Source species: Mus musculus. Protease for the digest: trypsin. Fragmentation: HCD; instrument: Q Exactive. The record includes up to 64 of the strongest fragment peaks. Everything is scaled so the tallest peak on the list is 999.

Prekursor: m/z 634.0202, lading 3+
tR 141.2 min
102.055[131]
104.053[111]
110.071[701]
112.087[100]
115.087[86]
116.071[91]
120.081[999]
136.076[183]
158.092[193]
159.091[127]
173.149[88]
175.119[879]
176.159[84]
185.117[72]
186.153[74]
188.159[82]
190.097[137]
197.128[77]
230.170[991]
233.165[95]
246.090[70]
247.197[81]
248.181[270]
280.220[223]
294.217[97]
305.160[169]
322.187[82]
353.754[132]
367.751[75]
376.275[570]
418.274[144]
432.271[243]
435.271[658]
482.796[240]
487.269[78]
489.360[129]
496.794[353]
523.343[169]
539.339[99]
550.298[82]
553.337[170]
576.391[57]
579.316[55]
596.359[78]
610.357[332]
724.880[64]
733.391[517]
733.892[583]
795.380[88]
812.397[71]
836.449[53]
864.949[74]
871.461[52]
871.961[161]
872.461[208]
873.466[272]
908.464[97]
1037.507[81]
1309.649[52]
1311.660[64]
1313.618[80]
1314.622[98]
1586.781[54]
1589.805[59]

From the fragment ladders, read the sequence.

The precursor, m/z 634.0202 with charge state 3+, has neutral mass 1899.039 Da.

y ladder (C-terminus first), start = water + proton (19.018):
y1 175.119: +156.101 = R
y2 322.187: +147.068 = F
y3 435.271: +113.084 = L/I
y4 550.298: +115.027 = D
y6 795.380: +245.082 = possibly M + N
y7 908.464: +113.084 = L/I
y8 1037.507: +129.043 = E
y10 1313.618: +276.111 = possibly E + F
The whole peptide (MH+) lies 586.43 above the last y ion, matching K(+229.16) with the terminal +229.16

From these steps alone: (+229.16)-K(+229.16)<gap 276.111>EL<gap 245.082>DLFR. Leu and Ile weigh the same, so both are written L.

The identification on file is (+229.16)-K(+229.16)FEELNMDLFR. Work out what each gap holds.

FE accounts for the 276.111 gap (calc. 276.111).
NM accounts for the 245.082 gap (calc. 245.083).
Total: 1899.033 Da calculated, 1899.039 Da from the precursor.

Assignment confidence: 99%
Fragment matches: 102.06 is imm E | 104.05 is imm M | 112.09 is imm R-NH3 | 120.08 is imm F | 158.09 is y(1)-NH3 | 175.12 is y(1) | 230.17 is whole tag | 246.09 is int(NM) | 294.22 is b(1)(2+) | 305.16 is y(2)-NH3 | 322.19 is y(2) | 367.75 is b(2)(2+) | 432.27 is b(3)(2+) | 435.27 is y(3) | 496.79 is b(4)(2+) | 550.30 is y(4) | 553.34 is b(5)(2+) | 610.36 is b(6)(2+) | 724.88 is b(8)-NH3(2+) | 733.39 is b(8)(2+) | 733.89 is b(8)(2+) M+1 | 795.38 is y(6) | 908.46 is y(7) | 1037.51 is y(8) | 1313.62 is y(10) | 1314.62 is y(10) M+1